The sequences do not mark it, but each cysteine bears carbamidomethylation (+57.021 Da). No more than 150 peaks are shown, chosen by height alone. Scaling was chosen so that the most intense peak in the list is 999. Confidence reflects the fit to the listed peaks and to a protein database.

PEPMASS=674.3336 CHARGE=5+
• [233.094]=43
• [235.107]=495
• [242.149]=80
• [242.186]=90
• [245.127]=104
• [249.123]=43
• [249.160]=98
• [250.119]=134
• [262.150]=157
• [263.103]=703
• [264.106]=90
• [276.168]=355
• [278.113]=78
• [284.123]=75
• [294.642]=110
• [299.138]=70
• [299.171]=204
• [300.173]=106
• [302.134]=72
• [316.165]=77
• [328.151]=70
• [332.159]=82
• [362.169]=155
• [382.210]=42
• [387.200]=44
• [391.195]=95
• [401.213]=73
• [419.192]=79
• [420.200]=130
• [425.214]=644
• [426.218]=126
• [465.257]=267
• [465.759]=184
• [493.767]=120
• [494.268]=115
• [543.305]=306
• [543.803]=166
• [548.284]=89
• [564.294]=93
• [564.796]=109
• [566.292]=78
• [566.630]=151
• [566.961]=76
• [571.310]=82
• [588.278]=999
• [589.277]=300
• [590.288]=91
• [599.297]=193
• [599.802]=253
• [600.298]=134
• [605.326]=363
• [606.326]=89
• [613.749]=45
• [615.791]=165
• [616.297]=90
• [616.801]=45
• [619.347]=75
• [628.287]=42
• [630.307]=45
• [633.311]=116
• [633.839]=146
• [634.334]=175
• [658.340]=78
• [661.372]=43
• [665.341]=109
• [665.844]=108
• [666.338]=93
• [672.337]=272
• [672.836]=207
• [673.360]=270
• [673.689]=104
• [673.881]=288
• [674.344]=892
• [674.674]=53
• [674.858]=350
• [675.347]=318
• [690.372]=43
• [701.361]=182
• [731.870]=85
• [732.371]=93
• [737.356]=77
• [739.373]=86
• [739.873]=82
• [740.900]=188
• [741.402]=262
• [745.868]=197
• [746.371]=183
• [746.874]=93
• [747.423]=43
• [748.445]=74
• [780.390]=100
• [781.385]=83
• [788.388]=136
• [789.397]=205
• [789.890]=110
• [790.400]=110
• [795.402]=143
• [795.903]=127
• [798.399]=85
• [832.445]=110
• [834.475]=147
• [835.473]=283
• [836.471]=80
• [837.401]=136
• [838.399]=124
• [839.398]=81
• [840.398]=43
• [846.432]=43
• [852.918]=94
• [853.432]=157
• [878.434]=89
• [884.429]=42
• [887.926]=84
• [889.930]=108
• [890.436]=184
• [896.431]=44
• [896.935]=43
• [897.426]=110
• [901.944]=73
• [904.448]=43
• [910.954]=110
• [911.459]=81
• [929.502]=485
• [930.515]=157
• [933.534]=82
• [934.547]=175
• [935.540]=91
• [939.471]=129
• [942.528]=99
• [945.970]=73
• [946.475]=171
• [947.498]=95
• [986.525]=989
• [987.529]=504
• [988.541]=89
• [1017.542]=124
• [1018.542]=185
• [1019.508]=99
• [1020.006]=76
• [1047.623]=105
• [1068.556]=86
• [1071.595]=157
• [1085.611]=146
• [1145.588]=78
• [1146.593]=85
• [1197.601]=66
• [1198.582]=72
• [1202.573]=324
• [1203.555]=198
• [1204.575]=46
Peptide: LKAECEKNEQLFVDSVFKPETSSLYYSR
Reliability: 99%
Formula: C150H231N37O49S; Calculated monoisotopic mass: 3366.6442 Da; Precursor mass error: -3.7 ppm; Bond coverage: 15 of 27; Measured neutral mass: 3366.632 Da; Stretches of unproven order: L1-K2, A3-Q10, P19-S22, S27-R28
Peak labels: y2 = 262.150, y3 = 425.214, y4 = 588.278, y4++ = 294.642, y5 = 701.361, y6 = 788.388, y10 = 1202.573, y12++ = 739.373, y15++ = 889.930, y16++ = 939.471, b2 = 242.186, b10++ = 615.791, b11++ = 672.337, b12++ = 745.868, b13++ = 795.402, b14++ = 852.918, b15++ = 896.431, b16++ = 945.970, b17++ = 1019.508, y2-NH3 = 245.127, y13-NH3++ = 780.390, b12-NH3++ = 737.356, b15-NH3++ = 887.926, internal VDS-H2O = 284.123, internal VDS = 302.134, internal PET = 328.151, internal FVD = 362.169, y3 13C = 426.218, y4 13C = 589.277, b10++ 13C = 616.297, b10++ 13C2 = 616.801, b11++ 13C = 672.836, y12++ 13C = 739.873, b12++ 13C = 746.371, b12++ 13C2 = 746.874, b13++ 13C = 795.903, y15++ 13C = 890.436, b15++ 13C = 896.935, b17++ 13C = 1020.006

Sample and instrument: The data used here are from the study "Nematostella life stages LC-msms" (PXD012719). Species: Nematostella vectensis. For digestion, trypsin was used. Instrument used: Q Exactive. Fragmentation used: HCD.